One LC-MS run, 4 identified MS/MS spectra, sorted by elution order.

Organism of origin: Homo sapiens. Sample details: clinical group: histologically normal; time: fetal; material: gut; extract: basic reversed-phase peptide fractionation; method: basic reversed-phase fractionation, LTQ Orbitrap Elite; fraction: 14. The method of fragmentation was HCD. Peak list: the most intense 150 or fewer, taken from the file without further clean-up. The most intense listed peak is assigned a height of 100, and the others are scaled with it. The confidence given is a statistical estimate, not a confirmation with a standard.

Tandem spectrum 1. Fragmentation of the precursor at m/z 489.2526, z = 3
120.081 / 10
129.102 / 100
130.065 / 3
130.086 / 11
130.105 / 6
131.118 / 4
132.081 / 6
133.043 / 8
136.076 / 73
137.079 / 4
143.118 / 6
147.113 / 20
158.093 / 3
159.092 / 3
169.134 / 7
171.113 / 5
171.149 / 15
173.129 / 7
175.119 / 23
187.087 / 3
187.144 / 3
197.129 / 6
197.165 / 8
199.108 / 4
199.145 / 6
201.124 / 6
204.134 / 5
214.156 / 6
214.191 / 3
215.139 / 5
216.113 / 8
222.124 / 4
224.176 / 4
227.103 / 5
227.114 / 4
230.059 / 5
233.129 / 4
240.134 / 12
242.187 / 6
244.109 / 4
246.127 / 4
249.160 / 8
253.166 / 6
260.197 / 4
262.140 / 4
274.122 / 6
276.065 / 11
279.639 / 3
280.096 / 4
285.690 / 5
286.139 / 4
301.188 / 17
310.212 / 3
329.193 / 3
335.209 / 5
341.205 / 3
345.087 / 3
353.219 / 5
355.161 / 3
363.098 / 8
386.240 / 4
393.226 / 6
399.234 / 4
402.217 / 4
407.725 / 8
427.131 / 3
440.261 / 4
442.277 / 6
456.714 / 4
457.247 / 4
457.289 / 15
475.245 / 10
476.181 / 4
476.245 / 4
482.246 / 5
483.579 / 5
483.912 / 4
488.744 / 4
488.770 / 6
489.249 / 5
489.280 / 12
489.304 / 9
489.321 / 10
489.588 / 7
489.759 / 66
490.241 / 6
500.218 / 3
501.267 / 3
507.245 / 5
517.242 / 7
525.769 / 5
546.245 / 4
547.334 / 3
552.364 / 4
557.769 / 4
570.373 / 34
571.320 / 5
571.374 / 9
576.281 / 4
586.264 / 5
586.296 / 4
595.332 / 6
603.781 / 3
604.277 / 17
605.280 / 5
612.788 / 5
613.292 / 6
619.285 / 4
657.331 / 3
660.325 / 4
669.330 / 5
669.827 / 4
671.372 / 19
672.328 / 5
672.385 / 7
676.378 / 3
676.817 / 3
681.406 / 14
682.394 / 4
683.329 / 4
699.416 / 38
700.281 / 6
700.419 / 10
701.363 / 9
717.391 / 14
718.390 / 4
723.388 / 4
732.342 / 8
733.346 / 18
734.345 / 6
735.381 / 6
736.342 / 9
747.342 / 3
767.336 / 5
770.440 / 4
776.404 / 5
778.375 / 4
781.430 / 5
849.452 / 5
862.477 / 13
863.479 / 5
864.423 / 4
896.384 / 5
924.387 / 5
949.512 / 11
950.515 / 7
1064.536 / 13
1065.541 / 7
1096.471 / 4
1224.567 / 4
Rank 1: KLC[Carbamidomethyl]DSYEIRPGK, very high
Identified fragments: y1 147.113, y2 204.134, y3 301.188, y4 457.289, y5 570.373, y5++ 285.690, y6 699.416, y7 862.477, y8 949.512, y9 1064.536, y10 1224.567, y10++ 612.788, y11++ 669.330, b2 242.187, b3 402.217, b4 517.242, b5 604.277, b6 767.336, b7 896.384, b11++ 660.325, y1-H2O 129.102, y1-NH3 130.086, y4-NH3 440.261, y6-H2O 681.406, y6-NH3 682.394, y6-H2O++ 341.205, y10-H2O++ 603.781, b2-H2O 224.176, b4-NH3 500.218, b5-H2O 586.264, a2 214.191, a4 489.249, a5 576.281, precursor-NH3+++ 483.579, internal C[Carbamidomethyl]DS-H2O 345.087, internal C[Carbamidomethyl]DS 363.098, internal EIR 399.234, internal LC[Carbamidomethyl]DS 476.181, immonium C(cam) 133.043, immonium Y 136.076, y1-H2O isotope 130.105, immonium Y isotope 137.079, precursor-NH3+++ isotope 483.912, y5 isotope 571.374, b5 isotope 605.280, y10++ isotope 613.292, y11++ isotope 669.827, y6 isotope 700.419, y7 isotope 863.479, y8 isotope 950.515, y9 isotope 1065.541

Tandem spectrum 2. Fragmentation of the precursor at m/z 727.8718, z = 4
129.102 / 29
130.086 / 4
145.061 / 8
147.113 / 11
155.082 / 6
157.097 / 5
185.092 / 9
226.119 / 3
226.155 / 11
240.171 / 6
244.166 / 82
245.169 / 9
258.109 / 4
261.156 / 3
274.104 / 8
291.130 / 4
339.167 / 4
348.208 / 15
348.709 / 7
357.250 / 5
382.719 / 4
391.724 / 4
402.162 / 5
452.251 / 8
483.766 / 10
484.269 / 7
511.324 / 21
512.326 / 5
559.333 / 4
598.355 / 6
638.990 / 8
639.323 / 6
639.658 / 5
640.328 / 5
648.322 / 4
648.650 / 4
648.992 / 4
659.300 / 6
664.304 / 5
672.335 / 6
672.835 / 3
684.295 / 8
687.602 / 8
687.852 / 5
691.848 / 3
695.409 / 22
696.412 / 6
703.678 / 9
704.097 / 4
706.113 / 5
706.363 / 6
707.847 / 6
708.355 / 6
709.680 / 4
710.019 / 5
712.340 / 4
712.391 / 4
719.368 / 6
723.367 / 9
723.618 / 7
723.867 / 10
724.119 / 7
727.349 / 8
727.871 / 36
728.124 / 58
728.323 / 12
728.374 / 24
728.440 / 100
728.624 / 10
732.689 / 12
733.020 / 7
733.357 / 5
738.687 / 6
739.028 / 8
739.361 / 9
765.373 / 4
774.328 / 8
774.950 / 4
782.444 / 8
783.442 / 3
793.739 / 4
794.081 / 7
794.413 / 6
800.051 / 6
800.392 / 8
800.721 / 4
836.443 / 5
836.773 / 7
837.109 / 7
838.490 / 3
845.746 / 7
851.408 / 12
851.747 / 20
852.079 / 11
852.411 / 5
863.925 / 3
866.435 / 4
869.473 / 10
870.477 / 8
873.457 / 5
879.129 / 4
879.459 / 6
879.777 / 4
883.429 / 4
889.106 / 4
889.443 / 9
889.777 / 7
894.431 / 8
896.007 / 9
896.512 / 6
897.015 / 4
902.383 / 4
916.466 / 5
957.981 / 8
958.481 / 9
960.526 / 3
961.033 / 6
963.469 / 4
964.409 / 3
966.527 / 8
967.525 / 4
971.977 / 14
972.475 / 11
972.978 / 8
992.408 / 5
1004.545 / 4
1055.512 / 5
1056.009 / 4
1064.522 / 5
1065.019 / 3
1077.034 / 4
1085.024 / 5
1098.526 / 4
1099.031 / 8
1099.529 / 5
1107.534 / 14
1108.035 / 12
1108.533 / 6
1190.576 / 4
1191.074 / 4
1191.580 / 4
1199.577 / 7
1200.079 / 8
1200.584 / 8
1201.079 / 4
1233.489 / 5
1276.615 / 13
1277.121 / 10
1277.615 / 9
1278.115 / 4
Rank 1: SGEQKEDQSEDKKRPSLPSSPSPGLPK, very high
Identified fragments: y1 147.113, y2 244.166, y3 357.250, y5 511.324, y6 598.355, y7 695.409, y7++ 348.208, y8 782.444, y8++ 391.724, y9 869.473, y10 966.527, y10++ 483.766, y16++ 838.490, y16+++ 559.333, y17++ 896.007, y18++ 960.526, y20+++ 712.391, y22+++ 793.739, y23+++ 836.443, y24+++ 879.129, y26++++ 706.113, b2 145.061, b3 274.104, b4 402.162, b6 659.300, b7 774.328, b8 902.383, b11 1233.489, b17++ 971.977, b17+++ 648.322, b19+++ 709.680, b20++ 1107.534, b20+++ 738.687, b22++ 1199.577, b22+++ 800.051, b24++ 1276.615, b24+++ 851.408, b25+++ 889.106, y1-H2O 129.102, y1-NH3 130.086, y2-H2O 226.155, y8-H2O++ 382.719, b17-NH3++ 963.469, b19-NH3++ 1055.512, b20-H2O++ 1098.526, b20-NH3++ 1099.031, b22-H2O++ 1190.576, precursor-H2O++++ 723.367, precursor-NH3++++ 723.618, precursor++++ 727.871, internal PG 155.082, internal PS-CO 157.097, internal PS 185.092, internal EQ 258.109, internal PSPG 339.167, internal PSPGL 452.251, y2 isotope 245.169, y7++ isotope 348.709, y10++ isotope 484.269, y5 isotope 512.326, y7 isotope 696.412, y26++++ isotope 706.363, b19+++ isotope 710.019, precursor-NH3++++ isotope 723.867, precursor-NH3++++ 2nd isotope 724.119, precursor++++ isotope 728.124, precursor++++ 2nd isotope 728.374, precursor++++ 3rd isotope 728.624, y8 isotope 783.442, y23+++ isotope 836.773, y23+++ 2nd isotope 837.109, b24+++ isotope 851.747, b24+++ 2nd isotope 852.079, b24+++ 3rd isotope 852.411, y9 isotope 870.477, y24+++ isotope 879.459, b25+++ isotope 889.443, b25+++ 2nd isotope 889.777, y17++ isotope 896.512, y17++ 2nd isotope 897.015, y18++ isotope 961.033, y10 isotope 967.525, b17++ isotope 972.475, b17++ 2nd isotope 972.978, b19-NH3++ isotope 1056.009, b20-NH3++ isotope 1099.529, b20++ isotope 1108.035, b20++ 2nd isotope 1108.533, b22-H2O++ isotope 1191.074, b22-H2O++ 2nd isotope 1191.580, b22++ isotope 1200.079, b22++ 2nd isotope 1200.584, b22++ 3rd isotope 1201.079, b24++ isotope 1277.121, b24++ 2nd isotope 1277.615, b24++ 3rd isotope 1278.115

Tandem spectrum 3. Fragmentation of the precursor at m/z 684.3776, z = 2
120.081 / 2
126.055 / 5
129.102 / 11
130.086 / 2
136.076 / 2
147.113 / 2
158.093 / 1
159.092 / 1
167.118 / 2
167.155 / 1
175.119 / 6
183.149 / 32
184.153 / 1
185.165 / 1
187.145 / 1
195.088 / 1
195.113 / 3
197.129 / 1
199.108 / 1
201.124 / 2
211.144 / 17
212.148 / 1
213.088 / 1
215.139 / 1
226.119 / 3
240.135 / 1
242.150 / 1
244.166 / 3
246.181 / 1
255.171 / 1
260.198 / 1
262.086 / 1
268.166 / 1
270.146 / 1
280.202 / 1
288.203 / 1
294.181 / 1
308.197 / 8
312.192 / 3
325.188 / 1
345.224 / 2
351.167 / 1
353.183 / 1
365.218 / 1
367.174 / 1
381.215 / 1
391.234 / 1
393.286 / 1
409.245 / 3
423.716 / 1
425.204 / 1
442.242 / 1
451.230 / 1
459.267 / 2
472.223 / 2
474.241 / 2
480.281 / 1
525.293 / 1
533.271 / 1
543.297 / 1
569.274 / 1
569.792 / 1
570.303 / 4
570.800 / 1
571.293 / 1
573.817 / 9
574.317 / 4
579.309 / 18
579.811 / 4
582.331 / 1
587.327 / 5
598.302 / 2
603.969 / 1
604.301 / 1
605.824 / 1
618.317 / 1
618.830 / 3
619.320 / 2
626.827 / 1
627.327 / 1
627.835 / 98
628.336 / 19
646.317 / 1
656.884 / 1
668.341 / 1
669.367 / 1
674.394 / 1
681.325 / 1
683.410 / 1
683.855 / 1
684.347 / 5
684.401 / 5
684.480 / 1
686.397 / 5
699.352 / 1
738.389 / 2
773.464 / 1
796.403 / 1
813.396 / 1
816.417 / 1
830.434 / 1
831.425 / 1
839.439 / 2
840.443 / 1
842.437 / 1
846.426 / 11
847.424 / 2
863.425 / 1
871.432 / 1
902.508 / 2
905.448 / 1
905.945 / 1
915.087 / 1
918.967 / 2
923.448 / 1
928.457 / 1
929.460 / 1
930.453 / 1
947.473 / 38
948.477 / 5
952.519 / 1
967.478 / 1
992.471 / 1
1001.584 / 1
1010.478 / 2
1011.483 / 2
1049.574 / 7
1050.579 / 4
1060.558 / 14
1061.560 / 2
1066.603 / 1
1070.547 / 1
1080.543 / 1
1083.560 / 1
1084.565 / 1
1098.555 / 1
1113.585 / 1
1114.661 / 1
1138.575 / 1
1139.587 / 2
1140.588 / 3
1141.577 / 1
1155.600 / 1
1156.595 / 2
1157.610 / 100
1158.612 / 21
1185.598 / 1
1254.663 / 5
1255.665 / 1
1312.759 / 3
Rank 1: IPPITC[Carbamidomethyl]VQNGLR, very high
Identified fragments: y1 175.119, y2 288.203, y3 345.224, y4 459.267, y5 587.327, y6 686.397, y7 846.426, y7++ 423.716, y8 947.473, y8++ 474.241, y9 1060.558, y10 1157.610, y10++ 579.309, y11 1254.663, y11++ 627.835, b2 211.144, b3 308.197, b10 1080.543, y1-NH3 158.093, y4-NH3 442.242, y5-NH3 570.303, y6-NH3 669.367, y8-NH3 930.453, y10-NH3 1140.588, y11-H2O++ 618.830, y11-NH3++ 619.320, a2 183.149, a3 280.202, internal PP-CO 167.118, internal IT-CO 187.145, internal PP 195.113, internal IT-H2O 197.129, internal IT 215.139, internal TC[Carbamidomethyl] 262.086, internal PIT-H2O 294.181, internal PIT 312.192, internal PPIT 409.245, internal PITC[Carbamidomethyl] 472.223, internal PPITC[Carbamidomethyl] 569.274, internal PITC[Carbamidomethyl]V 571.293, internal PPITC[Carbamidomethyl]V 668.341, internal PITC[Carbamidomethyl]VQ 699.352, a2 isotope 184.153, b2 isotope 212.148, y10++ isotope 579.811, y11++ isotope 628.336, y7 isotope 847.424, y8 isotope 948.477, y9 isotope 1061.560, y10 isotope 1158.612, y11 isotope 1255.665
Probable second peptide in the scan: DLKSELSGNFEK [z=2] - y1 147.113, y6 681.325, y8 923.448, y9 1010.478, y10 1138.575

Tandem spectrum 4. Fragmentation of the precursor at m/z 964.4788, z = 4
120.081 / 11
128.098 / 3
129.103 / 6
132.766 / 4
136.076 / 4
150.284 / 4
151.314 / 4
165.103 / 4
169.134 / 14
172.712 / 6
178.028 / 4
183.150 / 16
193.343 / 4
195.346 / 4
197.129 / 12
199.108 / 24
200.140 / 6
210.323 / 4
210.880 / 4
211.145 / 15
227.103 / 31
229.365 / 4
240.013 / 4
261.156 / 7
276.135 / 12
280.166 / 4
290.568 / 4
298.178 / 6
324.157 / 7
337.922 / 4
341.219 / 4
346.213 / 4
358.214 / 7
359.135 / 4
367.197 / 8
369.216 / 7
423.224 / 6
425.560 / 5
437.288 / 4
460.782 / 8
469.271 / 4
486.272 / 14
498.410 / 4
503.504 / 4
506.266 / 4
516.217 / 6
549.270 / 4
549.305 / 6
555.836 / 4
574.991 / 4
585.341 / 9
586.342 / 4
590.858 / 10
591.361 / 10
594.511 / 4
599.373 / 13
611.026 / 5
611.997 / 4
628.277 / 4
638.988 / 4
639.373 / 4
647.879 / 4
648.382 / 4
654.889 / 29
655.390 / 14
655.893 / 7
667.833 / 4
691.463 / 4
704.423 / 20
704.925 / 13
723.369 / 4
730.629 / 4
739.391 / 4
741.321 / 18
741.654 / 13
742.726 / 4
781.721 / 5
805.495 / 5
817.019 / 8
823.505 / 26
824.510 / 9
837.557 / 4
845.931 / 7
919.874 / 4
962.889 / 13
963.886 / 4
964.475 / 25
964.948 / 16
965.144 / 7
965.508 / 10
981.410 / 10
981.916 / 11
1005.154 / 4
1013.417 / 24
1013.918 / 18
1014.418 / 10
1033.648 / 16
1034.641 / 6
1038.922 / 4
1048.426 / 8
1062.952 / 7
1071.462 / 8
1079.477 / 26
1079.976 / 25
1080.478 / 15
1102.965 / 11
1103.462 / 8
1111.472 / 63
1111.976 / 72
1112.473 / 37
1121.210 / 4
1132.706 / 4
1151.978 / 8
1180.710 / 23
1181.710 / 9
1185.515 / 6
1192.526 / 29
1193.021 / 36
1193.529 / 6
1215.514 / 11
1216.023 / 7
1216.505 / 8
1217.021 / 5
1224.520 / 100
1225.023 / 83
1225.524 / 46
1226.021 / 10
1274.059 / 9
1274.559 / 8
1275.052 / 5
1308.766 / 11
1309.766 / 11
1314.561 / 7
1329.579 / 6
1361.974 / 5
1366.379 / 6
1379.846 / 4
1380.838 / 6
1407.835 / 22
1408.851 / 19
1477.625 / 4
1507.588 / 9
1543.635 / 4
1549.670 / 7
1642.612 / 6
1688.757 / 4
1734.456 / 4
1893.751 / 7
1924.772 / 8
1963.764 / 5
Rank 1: KKPTPASIPLFQVPEPVTSC[Carbamidomethyl]EAYEEDRETFM[Oxidation]NK, high
Identified fragments: y2 261.156, y9 1185.515, y10 1314.561, y11 1477.625, y15 1924.772, y16++ 1013.417, y17++ 1062.952, y18++ 1111.472, y18+++ 741.321, y20++ 1224.520, y21++ 1274.059, b2++ 129.103, b8 823.505, b9++ 460.782, b10 1033.648, b11 1180.710, b11++ 590.858, b12 1308.766, b12++ 654.889, b13 1407.835, b13++ 704.423, y16-CH4SO++ 981.410, y18-CH4SO++ 1079.477, y18-NH3++ 1102.965, y20-CH4SO++ 1192.526, y20-H2O++ 1215.514, y22-NH3++ 1329.579, b4-H2O 437.288, b8-H2O 805.495, a13 1379.846, precursor++++ 964.475, internal VP-CO 169.134, internal IP-CO 183.150, internal VP 197.129, internal PT 199.108, internal IP 211.145, internal PE 227.103, internal FQ 276.135, internal SIP-H2O 280.166, internal SIP 298.178, internal PEP 324.157, internal PLF 358.214, internal PTPA 367.197, internal PASI 369.216, internal VPEP 423.224, internal PLFQ 486.272, internal PLFQV 585.341, immonium F 120.081, immonium Y 136.076, internal PLFQV isotope 586.342, b11++ isotope 591.361, b12++ isotope 655.390, b12++ 2nd isotope 655.893, b13++ isotope 704.925, y18+++ isotope 741.654, b8 isotope 824.510, y16-CH4SO++ isotope 981.916, y16++ isotope 1013.918, y16++ 2nd isotope 1014.418, y18-CH4SO++ isotope 1079.976, y18-CH4SO++ 2nd isotope 1080.478, y18-NH3++ isotope 1103.462, y18++ isotope 1111.976, y18++ 2nd isotope 1112.473, b11 isotope 1181.710, y20-CH4SO++ isotope 1193.021, y20-CH4SO++ 2nd isotope 1193.529, y20-H2O++ isotope 1216.023, y20++ isotope 1225.023, y20++ 2nd isotope 1225.524, y20++ 3rd isotope 1226.021, y21++ isotope 1274.559, y21++ 2nd isotope 1275.052, b12 isotope 1309.766, a13 isotope 1380.838